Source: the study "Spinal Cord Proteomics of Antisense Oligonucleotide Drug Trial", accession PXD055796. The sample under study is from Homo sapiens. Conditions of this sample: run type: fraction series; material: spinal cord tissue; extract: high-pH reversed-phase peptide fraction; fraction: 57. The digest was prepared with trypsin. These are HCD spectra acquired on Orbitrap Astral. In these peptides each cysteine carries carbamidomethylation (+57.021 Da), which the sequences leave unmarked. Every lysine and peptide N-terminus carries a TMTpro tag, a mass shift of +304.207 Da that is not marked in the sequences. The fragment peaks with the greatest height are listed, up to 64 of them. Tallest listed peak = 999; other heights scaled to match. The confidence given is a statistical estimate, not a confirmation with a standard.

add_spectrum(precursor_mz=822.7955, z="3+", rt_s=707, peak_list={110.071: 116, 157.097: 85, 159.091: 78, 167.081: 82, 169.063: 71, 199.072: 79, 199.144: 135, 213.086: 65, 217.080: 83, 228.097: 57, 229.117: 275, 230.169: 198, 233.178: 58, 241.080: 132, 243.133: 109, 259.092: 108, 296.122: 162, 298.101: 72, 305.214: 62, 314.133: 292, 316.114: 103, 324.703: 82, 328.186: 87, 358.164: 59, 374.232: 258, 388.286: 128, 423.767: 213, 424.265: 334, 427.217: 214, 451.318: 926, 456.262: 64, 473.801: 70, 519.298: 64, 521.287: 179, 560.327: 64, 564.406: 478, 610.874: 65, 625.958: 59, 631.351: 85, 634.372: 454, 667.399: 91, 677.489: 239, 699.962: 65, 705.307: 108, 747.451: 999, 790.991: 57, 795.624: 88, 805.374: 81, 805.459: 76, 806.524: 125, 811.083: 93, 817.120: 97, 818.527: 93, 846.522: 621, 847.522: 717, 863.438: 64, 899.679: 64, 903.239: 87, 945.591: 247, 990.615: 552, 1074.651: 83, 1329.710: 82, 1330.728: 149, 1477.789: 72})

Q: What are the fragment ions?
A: internal-SE-H2O = 199.07 | internal-VV = 199.14 | internal-SE = 217.08 | internal-VE = 229.12 | internal-EE-H2O = 241.08 | internal-EL = 243.13 | internal-EE = 259.09 | internal-SEP-H2O = 296.12 | internal-EEG-H2O = 298.10 | cleaved tag = 305.21 | internal-SEP = 314.13 | internal-EEG = 316.11 | internal-VVE = 328.19 | internal-PSEL = 427.22 | y1 = 451.32 | b2 = 521.29 | y7(2+) = 560.33 | y2 = 564.41 | b3 = 634.37 | y3 = 677.49 | b4 = 747.45 | y4 = 806.52 | precursor-NH3(3+) = 817.12 | a5 = 818.53 | b5 = 846.52 | b6 = 945.59 | y6 = 990.62 | b7 = 1074.65 | b10-H2O = 1329.71

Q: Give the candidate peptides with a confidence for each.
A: SELIVVEEGSEPSELIK, confident, 99%

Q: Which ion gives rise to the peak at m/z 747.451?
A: That peak, m/z 747.451, is b4: the first 4 residues (SELI), charge 1+.

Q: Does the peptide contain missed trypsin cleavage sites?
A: Count: 0.

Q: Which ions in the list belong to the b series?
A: b2, b3, b4, b5, b6 and b7.